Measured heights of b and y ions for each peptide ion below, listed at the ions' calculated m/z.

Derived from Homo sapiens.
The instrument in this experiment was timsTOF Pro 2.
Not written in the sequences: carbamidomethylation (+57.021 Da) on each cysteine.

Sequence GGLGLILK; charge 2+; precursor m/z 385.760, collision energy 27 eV
[543.3865,1000] <y5>
[260.1969,584] <y2>
[656.4705,274] <y6>
[486.3650,268] <y4>
[228.1343,183] <b3>
[373.2809,102] <y3>
[713.4920,85] <y7>

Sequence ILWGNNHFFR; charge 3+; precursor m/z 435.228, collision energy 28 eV
[446.2146,1000] <y7++>
[891.4220,623] <y7>
[322.1874,600] <y2>
[417.7039,530] <y6++>
[595.7963,442] <y9++>
[834.4006,381] <y6>
[720.3576,372] <y5>
[606.3147,335] <y4>
[539.2543,307] <y8++>
[1077.5013,270] <y8>
[469.2558,265] <y3>
[360.6824,42] <y5++>

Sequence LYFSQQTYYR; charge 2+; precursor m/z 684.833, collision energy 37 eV
[501.2456,1000] <y3>
[1092.5109,643] <y8>
[277.1547,569] <b2>
[945.4424,569] <y7>
[730.3519,404] <y5>
[602.2933,324] <y4>
[858.4105,219] <y6>
[639.3137,132] <b5>

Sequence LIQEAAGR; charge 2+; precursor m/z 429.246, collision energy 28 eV
[631.3158,1000] <y6>
[374.2146,375] <y4>
[303.1775,350] <y3>
[744.3999,329] <y7>
[503.2572,274] <y5>
[683.3723,207] <b7>

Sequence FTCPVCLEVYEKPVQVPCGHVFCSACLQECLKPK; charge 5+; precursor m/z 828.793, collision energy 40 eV
[967.4577,1000] <y16++>
[1095.9994,935] <y18++>
[902.4764,925] <y7>
[409.1540,806] <b3>
[765.3058,785] <b6>
[774.4178,752] <y6>
[1250.5947,516] <b21++>
[1106.5010,473] <b9>
[1007.4325,215] <b8>

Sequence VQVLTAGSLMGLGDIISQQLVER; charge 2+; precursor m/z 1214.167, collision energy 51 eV
[756.4250,1000] <b8>
[1170.6552,978] <b12>
[440.2867,922] <b4>
[644.3726,889] <y5>
[669.3930,844] <b7>
[612.3715,800] <b6>
[972.5472,700] <y8>
[541.3344,645] <b5>
[1057.5710,611] <b11>
[516.3140,600] <y4>
[1427.7853,578] <y13>
[1568.8717,556] <b16>
[859.4632,511] <y7>
[1257.6797,500] <y11>
[1558.8258,355] <y14>
[1000.5496,256] <b10>

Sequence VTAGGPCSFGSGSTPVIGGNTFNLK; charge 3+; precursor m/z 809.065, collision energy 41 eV
[580.3271,1000] <y11++>
[850.4418,864] <y8>
[963.5258,791] <y9>
[1159.6470,627] <y11>
[482.2665,527] <y9++>
[630.8510,396] <y12++>
[1266.5419,382] <b14>
[1062.5942,364] <y10>
[730.3188,359] <b8>
[374.2398,345] <y3>
[877.3873,314] <b9>
[1077.5178,309] <y22++>
[793.4203,300] <y7>
[674.3670,291] <y13++>
[1404.7482,282] <y14>
[1165.4943,268] <b13>
[260.1969,264] <y2>
[622.3559,259] <y5>
[1021.4407,245] <b11>
[643.2868,241] <b7>
[521.3082,227] <y4>
[483.2562,205] <b6>
[746.3937,186] <y15++>
[934.4088,146] <b10>
[386.2034,114] <b5>
[1078.4623,45] <b12>

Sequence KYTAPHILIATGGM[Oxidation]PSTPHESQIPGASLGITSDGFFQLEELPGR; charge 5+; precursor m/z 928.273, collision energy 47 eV
[561.3031,1000] <b5>
[442.2773,976] <y4>
[554.8293,791] <b10++>
[735.8923,782] <b14++>
[407.2269,686] <y7++>
[1037.6143,661] <b9>
[329.1932,645] <y3>
[1224.1230,637] <b23++>
[1088.5735,605] <y9>
[941.5051,589] <y8>
[1167.5809,581] <b22++>
[1103.5518,573] <b21++>
[471.2562,492] <y8++>
[924.5302,460] <b8>
[1407.6903,460] <y12>
[811.4461,411] <b7>
[883.4414,395] <y16++>
[1465.2474,387] <b29++>
[1108.6514,379] <b10>
[700.3624,339] <y6>
[571.3198,226] <y5>
[1595.7700,169] <y14>
[1494.7223,161] <y13>

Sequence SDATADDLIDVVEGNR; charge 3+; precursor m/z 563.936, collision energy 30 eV
[1129.5848,1000] <y10>
[676.2421,945] <b7>
[346.1833,719] <y3>
[902.4102,633] <b9>
[789.3261,555] <b8>
[673.3628,539] <y6>
[788.3897,516] <y7>
[1017.4371,477] <b10>
[574.2944,438] <y5>
[274.1034,430] <b3>
[561.2151,430] <b6>
[475.2259,414] <y4>
[901.4738,359] <y8>

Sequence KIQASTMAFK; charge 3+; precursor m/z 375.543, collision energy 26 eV
[365.2183,1000] <y3>
[441.2820,947] <b4>
[528.3140,881] <b5>
[370.2449,750] <b3>
[496.2588,645] <y4>
[684.3385,631] <y6>
[294.1812,559] <y2>
[629.3617,441] <b6>
[597.3065,395] <y5>
[831.4393,322] <b8>

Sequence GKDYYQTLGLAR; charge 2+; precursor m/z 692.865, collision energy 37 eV
[301.1506,1000] <b3>
[758.4519,698] <y7>
[630.3933,538] <y6>
[921.5153,435] <y8>
[246.1561,408] <y2>
[464.2140,336] <b4>
[1199.6055,313] <y10>
[416.2616,271] <y4>
[529.3456,225] <y5>
[1084.5786,210] <y9>
[856.3835,191] <b7>
[627.2773,187] <b5>
[755.3359,141] <b6>

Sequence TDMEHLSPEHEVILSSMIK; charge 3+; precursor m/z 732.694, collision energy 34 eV
[1040.4353,1000] <b9>
[589.2508,745] <b10++>
[791.4695,731] <y7>
[703.3063,662] <b12++>
[678.3855,627] <y6>
[727.3079,600] <b6>
[903.4224,586] <b16++>
[759.8483,559] <b13++>
[691.8710,517] <y12++>
[860.4586,510] <y15++>
[260.1969,497] <y2>
[565.3014,490] <y5>
[968.9426,441] <b17++>
[456.2000,414] <b8++>
[924.9799,345] <y16++>
[1019.5806,310] <y9>
[1156.6394,303] <y10>
[814.3400,248] <b7>
[735.3871,228] <y13++>
[890.5380,207] <y8>
[477.1650,138] <b4>

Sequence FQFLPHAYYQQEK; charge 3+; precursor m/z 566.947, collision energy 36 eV
[533.7513,1000] <y8++>
[858.3992,601] <y6>
[404.2140,533] <y3>
[582.2776,438] <y9++>
[276.1343,431] <b2>
[695.3359,389] <y5>
[776.3832,386] <y12++>
[929.4363,278] <y7>
[584.2847,271] <b9++>
[423.2027,265] <b3>
[712.3539,245] <y11++>
[1066.4952,242] <y8>
[638.8196,206] <y10++>
[532.2726,199] <y4>
[841.4355,177] <b7>
[1163.5480,127] <y9>
[1276.6321,98] <y10>
[1004.4988,59] <b8>